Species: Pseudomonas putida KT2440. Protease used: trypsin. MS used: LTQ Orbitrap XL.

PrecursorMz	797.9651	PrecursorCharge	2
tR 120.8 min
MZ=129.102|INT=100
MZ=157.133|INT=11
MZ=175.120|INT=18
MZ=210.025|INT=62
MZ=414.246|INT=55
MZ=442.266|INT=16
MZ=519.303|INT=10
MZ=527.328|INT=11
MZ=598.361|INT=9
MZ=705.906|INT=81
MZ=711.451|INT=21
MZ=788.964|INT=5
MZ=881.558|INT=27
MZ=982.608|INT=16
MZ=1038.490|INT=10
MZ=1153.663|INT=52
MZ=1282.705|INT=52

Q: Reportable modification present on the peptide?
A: No.

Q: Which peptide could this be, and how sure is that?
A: AIKEGNTGILALPAAR - 99%

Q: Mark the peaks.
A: a2 (157.133) | y1 (175.120) | y4 (414.246) | b4 (442.266) | y5 (527.328) | y6 (598.361) | y14^2 (705.906) | y7 (711.451) | p-H2O^2 (788.964) | y9 (881.558) | y10 (982.608) | y12 (1153.663) | y13 (1282.705)

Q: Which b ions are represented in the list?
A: b4.

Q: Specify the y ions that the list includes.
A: y1, y4, y5, y6, y7, y9, y10, y12, y13 and y14.

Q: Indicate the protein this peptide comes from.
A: Bifunctional protein GlmU (glmU, Q88BX6), residues 161 to 176.

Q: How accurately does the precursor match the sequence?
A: The deviation from the calculated m/z of 797.9674 is -2.9 ppm.